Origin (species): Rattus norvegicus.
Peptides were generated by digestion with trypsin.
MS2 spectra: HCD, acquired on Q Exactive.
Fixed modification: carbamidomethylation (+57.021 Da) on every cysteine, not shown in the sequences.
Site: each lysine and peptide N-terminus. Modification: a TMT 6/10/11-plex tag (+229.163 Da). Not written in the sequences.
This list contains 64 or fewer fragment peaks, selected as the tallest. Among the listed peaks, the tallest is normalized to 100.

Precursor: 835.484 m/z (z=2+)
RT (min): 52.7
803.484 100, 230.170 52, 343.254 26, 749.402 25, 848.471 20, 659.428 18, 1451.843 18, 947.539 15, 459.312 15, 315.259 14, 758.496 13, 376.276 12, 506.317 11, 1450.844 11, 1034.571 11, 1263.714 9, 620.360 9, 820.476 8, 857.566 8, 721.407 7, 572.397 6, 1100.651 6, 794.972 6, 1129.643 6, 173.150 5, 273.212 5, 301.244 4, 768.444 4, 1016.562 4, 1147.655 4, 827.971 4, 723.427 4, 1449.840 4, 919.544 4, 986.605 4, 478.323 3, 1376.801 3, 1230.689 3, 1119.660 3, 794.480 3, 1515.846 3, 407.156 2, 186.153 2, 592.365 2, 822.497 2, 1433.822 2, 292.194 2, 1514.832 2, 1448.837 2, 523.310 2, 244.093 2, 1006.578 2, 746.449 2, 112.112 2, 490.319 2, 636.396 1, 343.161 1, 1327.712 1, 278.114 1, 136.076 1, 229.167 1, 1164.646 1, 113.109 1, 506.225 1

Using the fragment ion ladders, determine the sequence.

A neutral mass of 1668.953 Da follows from the precursor at m/z 835.484 with charge 2+.

The y series is read from the C-terminus and starts from water plus a proton (19.018):
y1 376.276: +357.258 = K(+229.16)
y2 523.310: +147.034 = M(+15.99)
y3 636.396: +113.086 = L/I
y4 723.427: +87.031 = S
y5 822.497: +99.070 = V
y ion 1164.646: +342.149 = a stretch that the mass alone does not identify
y ion 1327.712: +163.066 = Y
Last y ion to MH+: 342.25 = L/I with the terminal +229.16

With a proton (1.007) as the starting point, the b ladder from the N-terminus reads:
b1 343.254: +342.247 = L/I with the terminal +229.16
b2 506.317: +163.063 = Y
b3 620.360: +114.043 = N
b4 749.402: +129.042 = E
b5 848.471: +99.069 = V
b6 947.539: +99.068 = V
b7 1034.571: +87.032 = S
b8 1147.655: +113.084 = L/I
MH+ less water exceeds the last b ion by 504.30, corresponding to possibly K(+229.16) + M(+15.99)

The spectrum matches LYNEVVSLM(ox)K, whose calculated mass is 1668.953 Da. Telling L from I takes more than these masses.

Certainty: very high, 99%
Peak assignments: y1 at 376.276, y2 at 523.310, y3 at 636.396, y4 at 723.427, y5 at 822.497, y8 at 1164.646, y9 at 1327.712, b1 at 343.254, b2 at 506.317, b3 at 620.360, b4 at 749.402, b5 at 848.471, b6 at 947.539, b7 at 1034.571, b8 at 1147.655, y2-CH4SO at 459.312, y3-CH4SO at 572.397, y4-CH4SO at 659.428, y5-CH4SO at 758.496, y6-CH4SO at 857.566, y7-CH4SO at 986.605, y8-CH4SO at 1100.651, y9-CH4SO at 1263.714, b7-H2O at 1016.562, b8-H2O at 1129.643, b9-CH4SO at 1230.689, a1 at 315.259, a2 at 478.323, a3 at 592.365, a4 at 721.407, a5 at 820.476, a6 at 919.544, a7 at 1006.578, a8 at 1119.660, precursor-CH4SO²⁺ at 803.484, int. NEV at 343.161, int. YNE at 407.156, int. YNEV at 506.225, imm(Y) at 136.076, tag ion at 230.170